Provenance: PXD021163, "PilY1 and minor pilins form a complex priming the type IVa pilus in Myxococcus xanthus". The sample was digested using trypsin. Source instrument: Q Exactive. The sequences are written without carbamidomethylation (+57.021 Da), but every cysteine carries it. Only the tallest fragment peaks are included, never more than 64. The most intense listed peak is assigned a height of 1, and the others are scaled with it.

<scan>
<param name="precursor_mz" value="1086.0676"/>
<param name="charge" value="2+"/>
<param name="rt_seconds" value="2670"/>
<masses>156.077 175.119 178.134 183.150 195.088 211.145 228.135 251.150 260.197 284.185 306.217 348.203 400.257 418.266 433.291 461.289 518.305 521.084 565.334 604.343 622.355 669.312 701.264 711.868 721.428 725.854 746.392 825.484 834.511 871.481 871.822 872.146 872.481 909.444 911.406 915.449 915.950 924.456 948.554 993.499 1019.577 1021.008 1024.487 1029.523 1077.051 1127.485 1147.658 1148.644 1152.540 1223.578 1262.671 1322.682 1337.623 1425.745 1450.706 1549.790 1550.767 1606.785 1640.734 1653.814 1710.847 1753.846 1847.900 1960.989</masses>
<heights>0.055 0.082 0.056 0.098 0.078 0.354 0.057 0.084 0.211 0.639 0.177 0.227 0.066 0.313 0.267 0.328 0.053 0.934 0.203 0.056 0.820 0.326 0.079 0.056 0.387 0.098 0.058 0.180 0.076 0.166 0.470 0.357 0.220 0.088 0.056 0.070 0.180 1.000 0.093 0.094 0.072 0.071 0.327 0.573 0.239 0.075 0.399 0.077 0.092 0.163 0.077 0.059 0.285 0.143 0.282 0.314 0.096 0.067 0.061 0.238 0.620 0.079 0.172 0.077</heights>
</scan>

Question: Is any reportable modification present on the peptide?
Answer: No.

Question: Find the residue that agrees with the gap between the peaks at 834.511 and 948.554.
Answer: Spacing 114.043 -> asparagine (N), residue mass 114.043.

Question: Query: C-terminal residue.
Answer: K (lysine).

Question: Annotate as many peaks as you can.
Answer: 183.150 = a2 | 195.088 = internal HG | 211.145 = b2 | 228.135 = internal NI | 251.150 = internal IH | 260.197 = y2 | 306.217 = b3-18 | 348.203 = internal PIH | 400.257 = y4-18 | 418.266 = y4 | 433.291 = a4 | 461.289 = b4 | 518.305 = b5 | 565.334 = y5 | 604.343 = y6-18 | 622.355 = y6 | 669.312 = b14^2 | 721.428 = y7 | 725.854 = b15^2 | 746.392 = b8 | 834.511 = y8 | 909.444 = b9 | 915.449 = y19-18^2 | 915.950 = y19-17^2 | 924.456 = y19^2 | 948.554 = y9 | 1019.577 = y10 | 1021.008 = y21-17^2 | 1024.487 = b10 | 1029.523 = y21^2 | 1077.051 = precursor-18^2 | 1147.658 = y12 | 1152.540 = b12 | 1223.578 = b13 | 1262.671 = y13 | 1337.623 = b14 | 1425.745 = y14 | 1450.706 = b15 | 1549.790 = b16 | 1606.785 = b17 | 1653.814 = y17 | 1710.847 = y18 | 1753.846 = b18 | 1847.900 = y19 | 1960.989 = y20

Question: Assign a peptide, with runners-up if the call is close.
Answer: IPIHGGGNYDGAANIVGFGTLK
Match confidence: 99%

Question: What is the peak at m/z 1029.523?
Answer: m/z 1029.523 represents y21^2, namely the last 21 residues (PIHGGGNYDGAANIVGFGTLK), charge 2+.

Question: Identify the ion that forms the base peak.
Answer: m/z 924.456: y19^2, the last 19 residues (HGGGNYDGAANIVGFGTLK), charge 2+.

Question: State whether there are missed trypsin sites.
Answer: Missed cleavages: none.